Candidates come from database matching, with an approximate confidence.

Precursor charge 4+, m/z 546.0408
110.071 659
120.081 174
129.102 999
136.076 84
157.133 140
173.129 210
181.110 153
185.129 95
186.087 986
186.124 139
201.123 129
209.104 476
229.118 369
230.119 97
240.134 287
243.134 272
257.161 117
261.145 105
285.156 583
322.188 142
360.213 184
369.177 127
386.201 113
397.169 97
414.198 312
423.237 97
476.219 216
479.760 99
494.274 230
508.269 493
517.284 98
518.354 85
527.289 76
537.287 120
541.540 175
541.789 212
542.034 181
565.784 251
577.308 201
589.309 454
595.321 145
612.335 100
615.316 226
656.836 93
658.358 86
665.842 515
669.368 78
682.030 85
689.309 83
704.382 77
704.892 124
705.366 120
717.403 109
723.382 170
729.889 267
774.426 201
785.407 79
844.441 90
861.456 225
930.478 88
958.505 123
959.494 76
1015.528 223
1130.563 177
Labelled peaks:
  110.071 imm H
  665.842 y12^2+
  508.269 y9^2+
  209.104 b2
  589.309 y4
  729.889 y13^2+
  565.784 y10^2+
  494.274 b5
  615.316 y11^2+
  861.456 y7
  1015.528 y9
  476.219 y3
  541.789 prec-17^4+
  173.129 internal TV-28
  774.426 y6
  577.308 b6-18
  1130.563 y10
  541.540 prec-18^4+
  723.382 b7
  181.110 a2
  595.321 b6
  322.188 b3
  157.133 internal AI-28
  186.124 internal GK
  201.123 internal TV
  369.177 internal VDGP
  958.505 y8
  705.366 b7-18
  257.161 internal QK
  717.403 y5
  479.760 y8^2+
  423.237 b4
  185.129 internal AI
  656.836 y12-18^2+
  844.441 y15^2+
  930.478 y17^2+
  658.358 y18^3+
  682.030 y19^3+
  785.407 y14-17^2+
  669.368 internal PSGKLW
Proposed peptide: HAITATQKTVDGPSGKLWRD
Confidence: almost certain, 99%
Calculated mass: 2180.1338 Da | Precursor mass error: +0.1 ppm | Matched intensity: 58% | Bonds covered: 17 of 19 | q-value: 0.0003 | Protein match: Glyceraldehyde-3-phosphate dehydrogenase (GAPDH, P04406) | Residues: 179-198 | Organism: Homo sapiens | Residues whose order the peaks leave open: W18-D20

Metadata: The study's record names Escherichia coli and Homo sapiens. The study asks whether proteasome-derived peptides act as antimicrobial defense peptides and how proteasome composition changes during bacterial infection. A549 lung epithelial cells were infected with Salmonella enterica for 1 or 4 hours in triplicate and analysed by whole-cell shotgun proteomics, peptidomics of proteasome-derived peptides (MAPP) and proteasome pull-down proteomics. Sample details: strain: A549; material: cells. These are peptides measured without any protease digest. Mass spectrometer Orbitrap Exploris 480, fragmentation HCD.